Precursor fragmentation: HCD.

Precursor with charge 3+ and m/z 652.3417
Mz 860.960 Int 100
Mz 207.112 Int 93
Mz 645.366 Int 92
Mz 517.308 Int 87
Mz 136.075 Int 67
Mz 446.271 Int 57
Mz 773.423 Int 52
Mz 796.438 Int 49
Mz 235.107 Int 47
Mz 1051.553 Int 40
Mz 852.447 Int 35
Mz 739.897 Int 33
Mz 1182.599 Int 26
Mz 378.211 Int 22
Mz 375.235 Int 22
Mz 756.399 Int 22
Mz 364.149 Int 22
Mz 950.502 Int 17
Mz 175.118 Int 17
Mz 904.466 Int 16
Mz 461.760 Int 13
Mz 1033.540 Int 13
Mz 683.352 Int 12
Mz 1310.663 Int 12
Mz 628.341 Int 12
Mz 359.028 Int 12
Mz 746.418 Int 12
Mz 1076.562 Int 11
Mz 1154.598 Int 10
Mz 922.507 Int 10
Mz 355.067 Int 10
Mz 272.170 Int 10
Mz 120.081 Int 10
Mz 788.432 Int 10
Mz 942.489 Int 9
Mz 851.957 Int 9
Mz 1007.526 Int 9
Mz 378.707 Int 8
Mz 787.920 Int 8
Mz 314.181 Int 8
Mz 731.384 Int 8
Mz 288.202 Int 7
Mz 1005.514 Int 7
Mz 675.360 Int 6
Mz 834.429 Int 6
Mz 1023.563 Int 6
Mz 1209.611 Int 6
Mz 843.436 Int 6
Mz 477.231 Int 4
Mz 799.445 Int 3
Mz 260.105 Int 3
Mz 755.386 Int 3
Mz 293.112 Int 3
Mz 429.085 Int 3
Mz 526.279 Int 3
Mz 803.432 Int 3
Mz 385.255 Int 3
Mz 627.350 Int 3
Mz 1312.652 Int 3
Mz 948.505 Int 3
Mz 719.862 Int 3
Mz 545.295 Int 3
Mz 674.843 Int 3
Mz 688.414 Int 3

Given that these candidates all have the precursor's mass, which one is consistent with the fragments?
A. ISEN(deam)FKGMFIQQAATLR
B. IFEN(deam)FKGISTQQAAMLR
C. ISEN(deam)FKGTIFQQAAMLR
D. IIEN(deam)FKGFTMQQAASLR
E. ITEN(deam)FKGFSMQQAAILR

D, which is IIEN(deam)FKGFTMQQAASLR.

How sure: 0.90
Assigned peaks:
120.081	imm(F)
175.118	y_1
260.105	internal-MQ
288.202	y_2
314.181	y_6-H2O²⁺
375.235	y_3
378.211	y_7-H2O²⁺
378.707	y_7-NH3²⁺
446.271	y_4
517.308	y_5
526.279	b_9²⁺
627.350	y_6-H2O
628.341	y_6-NH3
645.366	y_6
719.862	b_12²⁺
746.418	b_6
755.386	b_13²⁺
756.399	y_7-NH3
773.423	y_7
803.432	b_7
904.466	y_8
922.507	a_8
950.502	b_8
1005.514	y_9
1033.540	b_9-H2O
1051.553	b_9
1154.598	a_10
1182.599	b_10
1209.611	y_11
1310.663	b_11